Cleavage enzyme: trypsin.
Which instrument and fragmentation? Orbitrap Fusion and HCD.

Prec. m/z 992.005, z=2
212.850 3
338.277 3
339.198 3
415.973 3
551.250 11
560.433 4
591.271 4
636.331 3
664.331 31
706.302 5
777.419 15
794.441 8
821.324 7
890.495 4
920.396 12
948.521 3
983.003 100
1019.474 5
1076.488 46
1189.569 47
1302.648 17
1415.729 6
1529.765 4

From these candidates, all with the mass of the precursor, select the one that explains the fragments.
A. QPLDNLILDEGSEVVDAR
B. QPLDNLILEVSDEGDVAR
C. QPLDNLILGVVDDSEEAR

C
The b and y ion matches total 7 for A, 7 for B and 12 for C.

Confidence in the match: 99%
Explained peaks: 591.271 (y5), 706.302 (y6), 821.324 (y7), 920.396 (y8), 1019.474 (y9), 1076.488 (y10), 1189.569 (y11), 1302.648 (y12), 1415.729 (y13), 1529.765 (y14), 339.198 (b3), 794.441 (b7), 551.250 (b5-NH3), 664.331 (b6-NH3), 777.419 (b7-NH3), 890.495 (b8-NH3), 983.003 (p-H2O^2)